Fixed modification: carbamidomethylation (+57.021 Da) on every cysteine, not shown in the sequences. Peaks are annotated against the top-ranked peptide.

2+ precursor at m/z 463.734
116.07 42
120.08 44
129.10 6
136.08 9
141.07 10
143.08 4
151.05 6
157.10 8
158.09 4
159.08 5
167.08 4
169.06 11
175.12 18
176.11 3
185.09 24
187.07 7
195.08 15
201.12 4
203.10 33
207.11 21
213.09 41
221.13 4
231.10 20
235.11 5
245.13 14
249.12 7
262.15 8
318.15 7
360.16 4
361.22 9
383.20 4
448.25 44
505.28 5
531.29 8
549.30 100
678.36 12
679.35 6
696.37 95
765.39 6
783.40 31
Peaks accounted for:
- y(1) +R, 175.12
- y(2) +S, 262.15
- y(3) +V, 361.22
- y(4) +S, 448.25
- y(5) +T, 549.30
- y(6) +F, 696.37
- y(7) +S, 783.40
- b(2) +[Acetyl]-TS, 231.10
- y(1)-NH3, 158.09
- y(2)-NH3, 245.13
- y(5)-H2O, 531.29
- y(6)-H2O, 678.36
- y(7)-H2O, 765.39
- y(7)-H2O++, 383.20
- b(2)-H2O, 213.09
- b(3)-H2O, 360.16
- a(1), 116.07
- a(2), 203.10
- SF-CO internal, 207.11
- FT-CO internal, 221.13
- SF internal, 235.11
- FT internal, 249.12
- Imm-F, 120.08
Best hit: [Acetyl]-TSFTSVSR, 0.90
PTMs: acetylation on the N-terminus
Monoisotopic mass: 925.4505 Da
Source protein: Keratin, type II cytoskeletal 5 (KRT5, P13647)
Location: 30-37
Species: Homo sapiens
Neutral mass: 925.453 Da
Residues whose order the peaks leave open: none

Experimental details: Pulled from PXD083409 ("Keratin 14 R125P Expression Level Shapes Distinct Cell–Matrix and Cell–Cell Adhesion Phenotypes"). Organism(s): Homo sapiens. The sample: material: integrin adhesion complexes from keratinocytes; time: 72 h culture; extract: DTBP-crosslinked integrin adhesion complex isolation, in-gel trypsin digestion. The digest was prepared with trypsin. The instrument used was Q Exactive HF.